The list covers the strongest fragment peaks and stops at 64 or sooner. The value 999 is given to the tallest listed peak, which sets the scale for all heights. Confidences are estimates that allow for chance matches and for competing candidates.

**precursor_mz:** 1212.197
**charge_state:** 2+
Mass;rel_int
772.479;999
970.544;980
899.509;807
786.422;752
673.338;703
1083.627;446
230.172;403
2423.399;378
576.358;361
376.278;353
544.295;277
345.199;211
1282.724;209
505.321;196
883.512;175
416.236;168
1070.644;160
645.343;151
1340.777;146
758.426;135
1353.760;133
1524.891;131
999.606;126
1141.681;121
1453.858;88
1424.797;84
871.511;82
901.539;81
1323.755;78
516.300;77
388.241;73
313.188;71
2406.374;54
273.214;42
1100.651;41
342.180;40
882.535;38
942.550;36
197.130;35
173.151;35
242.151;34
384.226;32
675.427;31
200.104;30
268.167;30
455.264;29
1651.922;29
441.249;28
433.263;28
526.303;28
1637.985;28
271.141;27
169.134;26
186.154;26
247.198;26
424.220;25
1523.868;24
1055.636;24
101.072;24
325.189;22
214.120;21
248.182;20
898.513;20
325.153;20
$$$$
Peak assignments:
Q immonium: 101.072
PV-CO internal: 169.134
PV internal: 197.130
AQ internal: 200.104
AAA internal: 214.120
intact tag: 230.172
IQ internal: 242.151
PVA internal: 268.167
QAA internal: 271.141
AIQ internal: 313.188
VQP internal: 325.189
QAAA internal: 342.180
b1: 345.199
y1: 376.278
AIQA internal: 384.226
a2: 388.241
b2: 416.236
y2: 505.321
a3: 516.300
b3: 544.295
y3: 576.358
a4: 645.343
b4: 673.338
y4: 675.427
a5: 758.426
y5: 772.479
b5: 786.422
a6: 871.511
y6-H2O: 882.535
y6-NH3: 883.512
b6: 899.509
a7: 942.550
b7: 970.544
y7: 999.606
a8: 1055.636
y8: 1070.644
b8: 1083.627
y9: 1141.681
b10: 1282.724
y11-NH3: 1323.755
y11: 1340.777
b11: 1353.760
b12: 1424.797
y12: 1453.858
b13: 1523.868
y13: 1524.891
y14: 1637.985
b14: 1651.922
prec: 2423.399
Hits:
* (tmt)-DAQELLAIQAAAVQPVAEK(tmt) | firm
Modifications: a TMT 6/10/11-plex tag on the N-terminus and a TMT 6/10/11-plex tag on K19; Calculated monoisotopic mass: 2422.3837 Da; Intensity explained: 95%; Bonds covered: 17 of 18; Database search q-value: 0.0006; Taxon: Cupriavidus necator; Neutral mass: 2422.379 Da

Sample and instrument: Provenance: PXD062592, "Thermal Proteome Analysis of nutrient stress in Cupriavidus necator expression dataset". The sample comes from Cupriavidus necator H16. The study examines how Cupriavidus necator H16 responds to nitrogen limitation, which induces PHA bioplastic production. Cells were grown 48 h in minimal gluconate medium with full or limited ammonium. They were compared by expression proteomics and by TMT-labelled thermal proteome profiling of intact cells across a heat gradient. Sample conditions: strain: H16; material: cells. Enzymatic digestion was performed using trypsin. The instrument in this experiment was Q Exactive. Fragment peaks have been charge-reduced to 1+ wherever their charge could be determined.